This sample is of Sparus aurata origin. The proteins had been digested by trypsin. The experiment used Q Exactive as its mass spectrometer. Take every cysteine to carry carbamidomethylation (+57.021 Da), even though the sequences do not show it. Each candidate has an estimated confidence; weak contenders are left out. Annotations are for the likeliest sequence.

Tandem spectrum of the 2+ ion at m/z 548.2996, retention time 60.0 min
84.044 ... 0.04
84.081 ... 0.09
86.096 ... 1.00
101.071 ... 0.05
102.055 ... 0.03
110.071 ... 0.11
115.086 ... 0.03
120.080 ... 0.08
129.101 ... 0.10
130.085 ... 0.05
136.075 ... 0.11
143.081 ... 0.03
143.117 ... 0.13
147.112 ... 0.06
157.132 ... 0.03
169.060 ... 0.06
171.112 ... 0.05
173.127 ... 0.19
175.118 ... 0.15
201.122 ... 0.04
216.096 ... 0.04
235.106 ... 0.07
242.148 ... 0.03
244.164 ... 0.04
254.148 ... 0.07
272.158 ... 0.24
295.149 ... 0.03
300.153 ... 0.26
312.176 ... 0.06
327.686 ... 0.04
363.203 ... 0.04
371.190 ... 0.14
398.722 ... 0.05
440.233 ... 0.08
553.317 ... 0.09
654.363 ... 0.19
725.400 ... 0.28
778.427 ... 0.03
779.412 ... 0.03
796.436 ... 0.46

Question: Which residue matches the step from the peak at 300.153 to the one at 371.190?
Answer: The residue mass of alanine (A) is 71.037, which matches the gap of 71.037.

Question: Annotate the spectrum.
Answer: 175.118: y1 +R; 312.176: y2 +H; 440.233: y3 +Q; 553.317: y4 +L; 654.363: y5 +T; 327.686: y5++; 725.400: y6 +A; 363.203: y6++; 796.436: y7 +A; 398.722: y7++; 300.153: b3 +(ac)-SGI; 371.190: b4 +A; 295.149: y2-NH3; 778.427: y7-H2O; 779.412: y7-NH3; 169.060: b2-H2O; 102.055: a1; 272.158: a3; 115.086: AA-CO internal; 143.081: AA internal; 143.117: GI-CO internal; 171.112: GI internal; 242.148: LQ internal; 84.044: Imm-Q-NH3; 86.096: Imm-L/I; 101.071: Imm-Q; 110.071: Imm-H

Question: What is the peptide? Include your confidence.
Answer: (ac)-SGIAATLQHR
Match confidence: high, 99%
Next best: nothing close

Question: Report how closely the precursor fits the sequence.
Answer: theoretical_mz=548.2989; error=+1.3 ppm.

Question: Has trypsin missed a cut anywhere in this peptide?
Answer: Zero missed sites.

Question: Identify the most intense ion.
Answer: m/z 86.096 represents Imm-L/I, namely the immonium ion of leucine or isoleucine.

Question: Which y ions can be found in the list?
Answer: y1, y2, y3, y4, y5, y6 and y7.